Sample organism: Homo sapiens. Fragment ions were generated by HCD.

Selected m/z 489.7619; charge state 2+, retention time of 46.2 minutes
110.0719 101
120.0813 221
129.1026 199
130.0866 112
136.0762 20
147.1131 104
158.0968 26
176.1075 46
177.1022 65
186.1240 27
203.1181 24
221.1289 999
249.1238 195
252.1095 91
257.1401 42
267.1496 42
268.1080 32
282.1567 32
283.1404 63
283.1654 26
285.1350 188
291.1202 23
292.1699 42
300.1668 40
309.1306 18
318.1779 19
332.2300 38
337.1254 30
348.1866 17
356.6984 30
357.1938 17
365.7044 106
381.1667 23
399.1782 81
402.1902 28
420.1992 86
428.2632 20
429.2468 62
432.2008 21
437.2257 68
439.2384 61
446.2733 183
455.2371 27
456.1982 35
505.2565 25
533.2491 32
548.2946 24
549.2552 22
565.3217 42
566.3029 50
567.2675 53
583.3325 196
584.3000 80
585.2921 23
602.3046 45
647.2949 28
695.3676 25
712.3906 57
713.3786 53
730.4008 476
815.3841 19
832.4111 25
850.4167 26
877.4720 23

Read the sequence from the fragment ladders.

The precursor is at m/z 489.7619, its charge is 2+, and its neutral mass is 977.509 Da.

y series, read from the C-terminus, starting from water plus a proton (19.018):
y1 147.1131: +128.0953 = K
y3 332.2300: +185.1169 = tentatively G + K, order unknown
y4 446.2733: +114.0433 = N
y5 583.3325: +137.0592 = H
y6 730.4008: +147.0683 = F
y7 877.4720: +147.0712 = F
The last y ion falls 101.04 short of MH+, which corresponds to T

Series: b; read from: N-terminus; start: a proton (1.007):
b2 249.1238: +248.1165 = tentatively F + T, order unknown
b4 533.2491: +284.1253 = tentatively F + H, order unknown
b5 647.2949: +114.0458 = N
b7 832.4111: +185.1162 = tentatively G + K, order unknown
From the last b ion up to MH+ less water: 128.09 = K

Reading, N- to C-terminus: TFFHN[185.1162]K (unresolved stretches are given as masses).

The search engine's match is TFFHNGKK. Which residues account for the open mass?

- GK: calculated 185.116, observed 185.1162
Its calculated mass is 977.508 Da, and the precursor gives 977.509.

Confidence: confident
Assignments: imm. H = 110.0719 | imm. F = 120.0813 | y1-H2O = 129.1026 | y1-NH3 = 130.0866 | y1 = 147.1131 | internal GK = 186.1240 | a2 = 221.1289 | b2 = 249.1238 | internal HN = 252.1095 | internal FH-CO = 257.1401 | internal FH = 285.1350 | y5++ = 292.1699 | internal NGK = 300.1668 | internal HNG = 309.1306 | y3 = 332.2300 | y6-NH3++ = 357.1938 | y6++ = 365.7044 | internal FHN = 399.1782 | y4-H2O = 428.2632 | y4-NH3 = 429.2468 | internal FFH = 432.2008 | internal HNGK = 437.2257 | y7++ = 439.2384 | y4 = 446.2733 | internal FHNG = 456.1982 | a4 = 505.2565 | b4 = 533.2491 | y5-NH3 = 566.3029 | y5 = 583.3325 | b5 = 647.2949 | y6-NH3 = 713.3786 | y6 = 730.4008 | b7-NH3 = 815.3841 | b7 = 832.4111 | y7 = 877.4720